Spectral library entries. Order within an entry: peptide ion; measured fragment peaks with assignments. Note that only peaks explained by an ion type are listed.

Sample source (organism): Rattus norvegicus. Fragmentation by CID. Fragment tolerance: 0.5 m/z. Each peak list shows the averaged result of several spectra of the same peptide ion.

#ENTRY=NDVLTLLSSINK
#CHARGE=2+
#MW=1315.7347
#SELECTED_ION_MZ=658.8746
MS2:
261.2;13 y2, 329.1;42 b3, 374.3;14 y3, 442.2;12 b4, 461.3;100 y4, 462.3;17 y4 M+1, 531.3;11 y5-17, 543.3;10 b5, 548.3;83 y5, 549.4;18 y5 M+1
649.9;20 prec-18^2, 751.4;18 b7-18, 752.4;31 b7-17, 753.3;15 b7-17 M+1, 769.4;50 b7, 770.4;20 b7 M+1, 774.4;20 y7, 838.4;25 b8-18, 839.4;27 b8-17, 856.4;68 b8
857.4;29 b8 M+1, 875.5;48 y8, 876.6;21 y8 M+1, 988.6;45 y9, 989.6;19 y9 M+1, 1087.6;13 y10
//
Reliability: very high

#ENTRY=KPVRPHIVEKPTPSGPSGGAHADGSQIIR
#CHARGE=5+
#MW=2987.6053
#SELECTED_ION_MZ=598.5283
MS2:
529.3;48 y4, 530.4;13 y4 M+1, 536.6;74 y17^3 or b15-17^3, 673.4;19 y6, 692.1;46 b12^2, 710.9;64 b21^3, 711.9;100 y15^2, 715.4;14 b6, 788.4;24 y7, 789.5;11 y7 M+1
803.4;52 b15-18^2, 804.2;62 y17^2 or b15-17^2, 859.5;29 y8, 860.5;10 y8 M+1
//
Reliability: very high

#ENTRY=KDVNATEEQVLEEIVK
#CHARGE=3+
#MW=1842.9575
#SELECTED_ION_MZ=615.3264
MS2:
246.1;8 y2, 488.3;17 y4, 508.4;30 b9^2, 528.4;9 b5, 543.9;20 y9^2, 548.7;39 b10-18^2, 557.9;90 b10^2, 599.4;17 y5-18 or y10-18^2, 605.5;35 b11-18^2, 678.8;16 b12^2
712.4;8 y6-18, 730.4;100 y6, 731.5;29 y6 M+1, 743.5;16 b13^2, 758.4;8 b7, 800.0;42 b14^2, 829.4;26 y7, 830.5;8 y7 M+1, 840.6;23 b15-18^2, 849.6;92 b15^2
887.4;8 b8, 1015.4;11 b9
//
Reliability: very high

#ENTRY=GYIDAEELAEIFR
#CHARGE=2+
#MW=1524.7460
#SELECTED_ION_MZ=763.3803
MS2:
322.3;41 y2, 435.3;37 y3, 436.4;6 y3 M+1, 520.3;6 b5, 564.4;100 y4, 565.5;16 y4 M+1, 617.4;4 y5-18, 635.5;50 y5, 636.4;11 y5 M+1, 649.2;11 b6
653.6;10 y11^2, 748.6;23 y6, 749.6;6 y6 M+1, 778.2;9 b7, 873.5;6 b8-18, 877.5;16 y7, 878.6;5 y7 M+1, 891.2;32 b8, 892.3;9 b8 M+1, 944.2;10 b9-18
962.3;74 b9, 963.4;21 b9 M+1, 1006.5;17 y8, 1007.5;7 y8 M+1, 1077.5;8 y9, 1091.3;37 b10, 1092.5;14 b10 M+1, 1192.4;16 y10, 1193.6;8 y10 M+1, 1204.4;61 b11
1205.4;20 b11 M+1, 1351.3;33 b12, 1352.4;13 b12 M+1
//
Reliability: very high

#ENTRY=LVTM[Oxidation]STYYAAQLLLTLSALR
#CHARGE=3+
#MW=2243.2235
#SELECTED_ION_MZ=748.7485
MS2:
288.2;12 y2, 359.2;45 y3, 360.3;5 y3 M+1, 446.3;71 y4, 447.4;9 y4 M+1, 559.3;33 y5 or b10^2, 623.4;5 b11^2, 642.3;4 y6-18, 660.3;36 y6, 661.4;10 y6 M+1
670.8;4 b12-18^2, 679.9;40 b12^2, 727.5;7 b13-18^2, 773.5;23 y7, 792.7;34 b14^2, 834.3;43 b15-18^2, 843.4;39 b15^2, 886.7;12 y8, 887.7;3 y8 M+1, 899.8;14 b16^2
934.4;26 b17-18^2, 943.5;100 b17^2, 970.0;57 b18-18^2, 975.3;5 b8, 979.2;6 b18^2
//
Reliability: very high